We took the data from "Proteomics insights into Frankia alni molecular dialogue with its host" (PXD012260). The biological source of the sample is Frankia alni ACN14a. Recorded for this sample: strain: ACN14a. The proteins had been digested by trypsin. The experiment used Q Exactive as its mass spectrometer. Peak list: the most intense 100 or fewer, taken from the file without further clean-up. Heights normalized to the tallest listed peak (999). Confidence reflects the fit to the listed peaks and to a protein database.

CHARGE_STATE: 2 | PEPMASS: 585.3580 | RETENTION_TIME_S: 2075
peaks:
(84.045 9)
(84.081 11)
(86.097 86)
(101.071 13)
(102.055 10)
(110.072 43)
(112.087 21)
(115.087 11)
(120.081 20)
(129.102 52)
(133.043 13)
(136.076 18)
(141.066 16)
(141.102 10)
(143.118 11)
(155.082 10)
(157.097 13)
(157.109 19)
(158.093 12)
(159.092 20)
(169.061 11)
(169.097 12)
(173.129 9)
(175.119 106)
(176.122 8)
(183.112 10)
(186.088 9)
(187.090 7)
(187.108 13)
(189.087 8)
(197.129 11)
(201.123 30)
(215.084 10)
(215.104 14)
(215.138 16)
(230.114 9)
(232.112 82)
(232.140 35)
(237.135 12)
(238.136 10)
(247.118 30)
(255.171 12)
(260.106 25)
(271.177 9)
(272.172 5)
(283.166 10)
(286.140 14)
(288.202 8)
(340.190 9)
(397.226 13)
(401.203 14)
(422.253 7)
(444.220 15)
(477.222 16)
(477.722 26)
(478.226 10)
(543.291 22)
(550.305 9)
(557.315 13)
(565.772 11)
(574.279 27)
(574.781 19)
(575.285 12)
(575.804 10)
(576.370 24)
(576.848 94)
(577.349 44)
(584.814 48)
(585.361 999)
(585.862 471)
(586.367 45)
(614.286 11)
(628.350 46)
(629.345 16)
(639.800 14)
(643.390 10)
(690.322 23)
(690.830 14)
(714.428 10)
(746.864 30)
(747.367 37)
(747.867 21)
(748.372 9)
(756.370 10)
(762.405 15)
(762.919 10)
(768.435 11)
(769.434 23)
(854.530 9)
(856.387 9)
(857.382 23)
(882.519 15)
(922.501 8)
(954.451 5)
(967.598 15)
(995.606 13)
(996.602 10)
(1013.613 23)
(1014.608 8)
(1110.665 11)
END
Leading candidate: RSLVAGAGGLLR (prob. 99%)
PTMs: none | Error: -2.2 ppm | Share of listed intensity explained: 61% | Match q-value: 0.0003 | Protein match: Enoyl-CoA hydratase (FRAAL3799, Q0RJ70) | Position in protein: 131-142 | Measured neutral mass: 1168.701 Da
Peak annotations: 86.097 imm L/I; 112.087 imm R-NH3; 157.109 y1-H2O; 158.093 y1-NH3; 175.119 y1; 176.122 y1 iso1; 186.088 internal GAG; 271.177 y2-NH3; 288.202 y2; 576.848 precursor-NH3²⁺; 577.349 precursor-NH3²⁺ iso1; 585.361 precursor²⁺; 585.862 precursor²⁺ iso1; 586.367 precursor²⁺ iso2; 643.390 y7; 714.428 y8; 769.434 b9; 882.519 b10; 995.606 b11; 996.602 b11 iso1; 1013.613 y11; 1014.608 y11 iso1